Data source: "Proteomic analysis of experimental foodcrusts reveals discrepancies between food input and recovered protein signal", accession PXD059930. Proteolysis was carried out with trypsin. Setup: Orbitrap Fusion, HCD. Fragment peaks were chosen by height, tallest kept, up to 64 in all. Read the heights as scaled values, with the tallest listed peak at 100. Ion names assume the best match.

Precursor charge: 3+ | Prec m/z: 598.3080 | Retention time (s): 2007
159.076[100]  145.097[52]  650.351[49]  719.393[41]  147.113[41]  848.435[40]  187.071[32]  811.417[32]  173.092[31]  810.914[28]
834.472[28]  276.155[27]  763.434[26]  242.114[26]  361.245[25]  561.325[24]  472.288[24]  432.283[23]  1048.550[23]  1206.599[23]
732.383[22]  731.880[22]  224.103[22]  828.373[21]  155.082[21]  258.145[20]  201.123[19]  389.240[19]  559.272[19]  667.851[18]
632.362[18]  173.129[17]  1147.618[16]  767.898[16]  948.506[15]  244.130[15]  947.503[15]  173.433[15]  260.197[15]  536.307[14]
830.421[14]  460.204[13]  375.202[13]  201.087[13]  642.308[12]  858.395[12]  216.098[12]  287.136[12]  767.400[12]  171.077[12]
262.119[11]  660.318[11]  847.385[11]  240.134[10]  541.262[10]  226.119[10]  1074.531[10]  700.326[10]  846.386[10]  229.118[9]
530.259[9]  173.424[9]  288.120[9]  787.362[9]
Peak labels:
m/z 145.10: a2
m/z 650.35: y5
m/z 147.11: y1
m/z 811.42: y15^2 M+1
m/z 173.09: b2
m/z 810.91: y15^2
m/z 834.47: y7
m/z 276.16: y2
m/z 763.43: y6
m/z 242.11: b3-H2O
m/z 1206.60: y10
m/z 732.38: y13^2 M+1
m/z 731.88: y13^2
m/z 155.08: b2-H2O
m/z 258.15: y2-H2O
m/z 389.24: y3
m/z 667.85: y11^2
m/z 767.90: y14^2 M+1
m/z 536.31: y4
m/z 375.20: int. INF
m/z 216.10: int. SAG
m/z 287.14: int. SAGA
m/z 767.40: y14^2
Call: ATSAGAKDQEAINFLEK
Posterior probability: 0.99
PTMs: none | Precursor error: +1.0 ppm | Intensity explained: 43% | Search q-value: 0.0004 | Protein: Proteasome subunit alpha type (BVRB_004950, A0A0J8B475) | Residues: 165-181 | Taxon: Beta vulgaris | Measured neutral mass: 1791.902 Da | Order not shown by the fragments: A1-T2, G5-A6, D8-E10
Probably co-isolated: DATDDKVTVESAEATLK, 3+, precursor 598.30. Ions: b2 187.07, y2 260.20, b3 288.12, y3 361.25, y4 432.28, y5 561.33, y6 632.36, y7 719.39, b8 846.39, y8 848.44, y9 947.50, y10 1048.55, y11 1147.62